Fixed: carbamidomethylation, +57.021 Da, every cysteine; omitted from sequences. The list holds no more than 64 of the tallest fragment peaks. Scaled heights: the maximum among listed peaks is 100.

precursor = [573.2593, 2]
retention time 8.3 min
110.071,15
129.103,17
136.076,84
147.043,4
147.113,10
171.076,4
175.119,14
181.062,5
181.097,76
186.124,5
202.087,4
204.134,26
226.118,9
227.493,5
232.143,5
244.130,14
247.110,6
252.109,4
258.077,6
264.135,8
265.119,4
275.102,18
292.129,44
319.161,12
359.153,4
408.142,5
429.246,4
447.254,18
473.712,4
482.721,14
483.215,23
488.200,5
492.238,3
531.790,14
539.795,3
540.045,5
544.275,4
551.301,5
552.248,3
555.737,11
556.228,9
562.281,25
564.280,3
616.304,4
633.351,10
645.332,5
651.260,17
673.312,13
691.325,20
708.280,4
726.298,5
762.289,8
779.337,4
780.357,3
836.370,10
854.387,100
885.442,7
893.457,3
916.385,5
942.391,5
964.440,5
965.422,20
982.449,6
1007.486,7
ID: YQYEDKDGK, 99%
Mods: none; Theoretical neutral mass: 1144.5037 Da; Error: +0.3 ppm; Explained intensity: 63%; Bonds covered: 8 of 8; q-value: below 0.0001; Neutral mass: 1144.504 Da
Peak annotations: 129.10 is y1-H2O; 136.08 is imm(Y); 147.11 is y1; 186.12 is y2-H2O; 204.13 is y2; 244.13 is DK internal; 264.14 is a2; 275.10 is b2-NH3; 292.13 is b2; 319.16 is y3; 359.15 is DKD internal; 408.14 is YED internal; 429.25 is y4-H2O; 447.25 is y4; 482.72 is y8-H2O(2+); 483.22 is y8-NH3(2+); 488.20 is EDKD internal; 544.28 is y5-H2O; 562.28 is y5; 673.31 is y6-H2O; 691.33 is y6; 836.37 is y7-H2O; 854.39 is y7; 942.39 is b7; 964.44 is y8-H2O; 965.42 is y8-NH3; 982.45 is y8

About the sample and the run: Derived from Bos taurus. Experimental condition: strain: Holstein; material: rumen epithelium. Digested with trypsin. Tandem mass spectra were obtained on Q Exactive HF by means of HCD fragmentation.